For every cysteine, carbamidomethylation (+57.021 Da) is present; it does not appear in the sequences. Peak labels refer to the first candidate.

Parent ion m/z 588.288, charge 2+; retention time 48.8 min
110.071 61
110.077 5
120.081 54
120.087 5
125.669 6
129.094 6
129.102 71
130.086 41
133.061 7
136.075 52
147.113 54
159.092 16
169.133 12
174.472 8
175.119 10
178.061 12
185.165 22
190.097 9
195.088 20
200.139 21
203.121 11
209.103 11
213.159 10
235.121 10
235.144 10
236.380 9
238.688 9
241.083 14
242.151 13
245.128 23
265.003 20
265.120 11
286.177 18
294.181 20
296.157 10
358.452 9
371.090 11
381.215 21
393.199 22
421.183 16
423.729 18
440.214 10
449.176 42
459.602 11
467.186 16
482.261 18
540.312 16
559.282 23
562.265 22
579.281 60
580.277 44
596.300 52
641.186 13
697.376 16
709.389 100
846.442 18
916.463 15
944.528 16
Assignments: y1 +K = 147.113; y2 +F = 294.181; y3 +S = 381.215; y4 +T = 482.261; y5 +N = 596.300; y6 +L = 709.389; y7 +H = 846.442; y7 2+ = 423.729; b4 = 467.186; b5 +L = 580.277; y1-H2O = 129.102; y1-NH3 = 130.086; b2-H2O = 241.083; b4-H2O = 449.176; b5-H2O = 562.265; precursor-H2O 2+ = 579.281; int(AH) = 209.103; imm(H) = 110.071; imm(F) = 120.081
Leading candidate: EEAHLNTSFK - 0.99
Chemical formula: C51H78N14O18 | Calculated mass: 1174.5619 Da | Intensity explained: 58% | Observed mass: 1174.561 Da | Residues the ladder does not order: E1-A3

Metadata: Sample source (organism): Homo sapiens. The spectra were recorded with HCD fragmentation.